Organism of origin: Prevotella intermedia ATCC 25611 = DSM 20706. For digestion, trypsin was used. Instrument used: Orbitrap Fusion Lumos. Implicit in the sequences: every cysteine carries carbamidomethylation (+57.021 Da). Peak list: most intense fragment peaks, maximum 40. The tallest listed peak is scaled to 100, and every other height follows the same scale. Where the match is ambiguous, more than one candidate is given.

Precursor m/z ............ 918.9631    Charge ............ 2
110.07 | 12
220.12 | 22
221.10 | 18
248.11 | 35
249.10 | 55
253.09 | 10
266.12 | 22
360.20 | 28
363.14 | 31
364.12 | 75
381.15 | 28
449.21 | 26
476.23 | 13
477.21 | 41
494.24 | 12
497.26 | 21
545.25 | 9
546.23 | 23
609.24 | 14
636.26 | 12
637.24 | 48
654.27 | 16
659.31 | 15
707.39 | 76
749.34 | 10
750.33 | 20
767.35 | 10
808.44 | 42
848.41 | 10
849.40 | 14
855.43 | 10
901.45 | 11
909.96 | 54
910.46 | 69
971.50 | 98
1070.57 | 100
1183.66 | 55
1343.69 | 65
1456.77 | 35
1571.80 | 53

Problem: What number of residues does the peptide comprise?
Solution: Residues: 16.

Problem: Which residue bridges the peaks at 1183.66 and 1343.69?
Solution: Gap: 160.03 | Match: cysteine (C) with carbamidomethylation | Residue mass: 160.03

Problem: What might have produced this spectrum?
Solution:
1. QHDLCIVYTPLHGAGR (secure)

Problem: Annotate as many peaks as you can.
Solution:
360.20: y4+
497.26: y5+
707.39: y7+
808.44: y8+
971.50: y9+
1070.57: y10+
1183.66: y11+
1343.69: y12+
1456.77: y13+
1571.80: y14+
266.12: b2+
381.15: b3+
494.24: b4+
654.27: b5+
767.35: b6+
248.11: b2-H2O+
249.10: b2-NH3+
363.14: b3-H2O+
364.12: b3-NH3+
476.23: b4-H2O+
477.21: b4-NH3+
636.26: b5-H2O+
637.24: b5-NH3+
749.34: b6-H2O+
750.33: b6-NH3+
848.41: b7-H2O+
849.40: b7-NH3+
909.96: parent-H2O++
910.46: parent-NH3++
253.09: int. HD
110.07: immonium H

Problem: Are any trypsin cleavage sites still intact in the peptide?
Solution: Missed sites: 0.

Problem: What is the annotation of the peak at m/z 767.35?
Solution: That's b6+ at m/z 767.35, in other words the first 6 residues (QHDLCI), charge 1+.